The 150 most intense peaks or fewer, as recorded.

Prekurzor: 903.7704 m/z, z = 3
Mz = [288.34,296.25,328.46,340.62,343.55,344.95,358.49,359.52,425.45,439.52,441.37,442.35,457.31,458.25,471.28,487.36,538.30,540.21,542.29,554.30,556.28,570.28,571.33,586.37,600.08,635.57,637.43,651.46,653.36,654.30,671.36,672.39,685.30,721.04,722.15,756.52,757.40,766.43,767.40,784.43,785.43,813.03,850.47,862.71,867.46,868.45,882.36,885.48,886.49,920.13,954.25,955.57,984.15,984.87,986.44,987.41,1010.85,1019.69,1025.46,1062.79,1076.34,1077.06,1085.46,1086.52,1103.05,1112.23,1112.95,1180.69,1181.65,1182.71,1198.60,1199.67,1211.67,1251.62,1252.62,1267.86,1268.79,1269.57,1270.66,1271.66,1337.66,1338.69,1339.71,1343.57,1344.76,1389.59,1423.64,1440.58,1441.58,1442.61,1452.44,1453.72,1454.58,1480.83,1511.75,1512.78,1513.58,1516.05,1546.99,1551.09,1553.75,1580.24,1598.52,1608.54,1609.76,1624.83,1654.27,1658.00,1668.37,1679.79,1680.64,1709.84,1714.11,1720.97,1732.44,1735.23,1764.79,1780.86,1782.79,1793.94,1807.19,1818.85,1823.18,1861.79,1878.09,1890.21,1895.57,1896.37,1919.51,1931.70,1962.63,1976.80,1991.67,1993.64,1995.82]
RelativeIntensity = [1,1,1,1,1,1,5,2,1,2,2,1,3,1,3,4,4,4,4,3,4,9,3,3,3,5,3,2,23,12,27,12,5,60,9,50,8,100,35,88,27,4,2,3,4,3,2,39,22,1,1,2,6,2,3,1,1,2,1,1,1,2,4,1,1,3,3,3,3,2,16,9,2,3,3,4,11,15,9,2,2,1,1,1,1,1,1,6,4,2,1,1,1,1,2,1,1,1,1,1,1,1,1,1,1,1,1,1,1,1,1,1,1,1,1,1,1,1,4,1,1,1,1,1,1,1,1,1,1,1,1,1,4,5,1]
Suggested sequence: TAVSQANAGADVIAPSGM(ox)M(ox)DGFVQAIR, probability 98%
Mods: oxidation on M18 and oxidation on M19
Matched intensity: 27%
Taxon: Synechocystis sp.
Measured neutral mass: 2708.289 Da
Residues the ladder does not order: T1-N7, A10-D11, P15-F22, V23-A25, I26-R27
Assignments:
m/z 586.37: y5
m/z 1440.58: y13
m/z 721.04: y13(2+)
m/z 1511.75: y14 +A
m/z 756.52: y14(2+)
m/z 813.03: y15(2+) +I
m/z 862.71: y16(2+) +V
m/z 955.57: y18(2+) +AD
m/z 984.15: y19(2+) +G
m/z 1019.69: y20(2+) +A
m/z 986.44: b11
m/z 1085.46: b12 +V
m/z 1198.60: b13 +I
m/z 1269.57: b14 +A
m/z 635.57: b14(2+)
m/z 1211.67: b25(2+)
m/z 540.21: b6-18
m/z 1180.69: b13-18
m/z 1251.62: b14-18
m/z 1252.62: b14-17
m/z 987.41: b11+i
m/z 1086.52: b12+i
m/z 1270.66: b14+i
m/z 1441.58: y13+i
m/z 1512.78: y14+i

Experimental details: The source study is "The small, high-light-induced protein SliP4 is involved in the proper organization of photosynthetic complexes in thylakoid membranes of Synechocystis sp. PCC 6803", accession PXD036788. Sample from Synechocystis sp. PCC 6803. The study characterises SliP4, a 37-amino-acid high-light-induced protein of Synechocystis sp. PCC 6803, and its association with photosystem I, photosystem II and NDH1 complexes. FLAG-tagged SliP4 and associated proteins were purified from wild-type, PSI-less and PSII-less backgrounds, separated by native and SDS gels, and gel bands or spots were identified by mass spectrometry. Peptides were generated by digestion with trypsin. Data were collected on LTQ Orbitrap Velos. MS2 resolution: low (0.5 m/z tolerance).